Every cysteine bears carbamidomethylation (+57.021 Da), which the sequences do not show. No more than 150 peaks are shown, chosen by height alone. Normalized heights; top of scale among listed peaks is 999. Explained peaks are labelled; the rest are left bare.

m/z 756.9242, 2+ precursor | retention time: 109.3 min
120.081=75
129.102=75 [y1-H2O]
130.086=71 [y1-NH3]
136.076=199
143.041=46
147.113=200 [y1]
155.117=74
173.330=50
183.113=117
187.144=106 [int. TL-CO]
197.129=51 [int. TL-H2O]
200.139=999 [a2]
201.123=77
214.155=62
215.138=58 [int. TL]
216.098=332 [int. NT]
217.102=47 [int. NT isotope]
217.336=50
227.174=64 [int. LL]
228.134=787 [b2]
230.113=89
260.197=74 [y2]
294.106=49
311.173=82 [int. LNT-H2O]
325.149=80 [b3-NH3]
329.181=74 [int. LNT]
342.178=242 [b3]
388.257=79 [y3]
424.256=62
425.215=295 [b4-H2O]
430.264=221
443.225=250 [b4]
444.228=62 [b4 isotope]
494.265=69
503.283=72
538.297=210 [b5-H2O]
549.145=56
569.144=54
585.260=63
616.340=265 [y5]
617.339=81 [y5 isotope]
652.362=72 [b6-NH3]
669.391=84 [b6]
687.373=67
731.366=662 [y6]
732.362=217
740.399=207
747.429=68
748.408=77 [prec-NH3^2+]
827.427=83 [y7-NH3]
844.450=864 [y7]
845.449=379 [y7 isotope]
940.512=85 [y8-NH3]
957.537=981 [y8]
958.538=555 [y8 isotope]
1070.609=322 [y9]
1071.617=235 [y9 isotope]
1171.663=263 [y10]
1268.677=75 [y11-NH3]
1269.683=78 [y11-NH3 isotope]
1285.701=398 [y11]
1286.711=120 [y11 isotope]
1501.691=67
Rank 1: NLNTLLLN[Deamidated]NNQIK [uncertain, 50%]; else NLNTLLLNNN[Deamidated]QIK [uncertain, 45%]
Same sequence; the site is what is uncertain.

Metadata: Organism of origin: Homo sapiens. Sample details: strain: OVCAR3; material: exosomes from cell culture; health: epithelial ovarian cancer; method: Q Exactive LC-MS/MS. Enzyme used for proteolysis: trypsin. Fragmentation = HCD.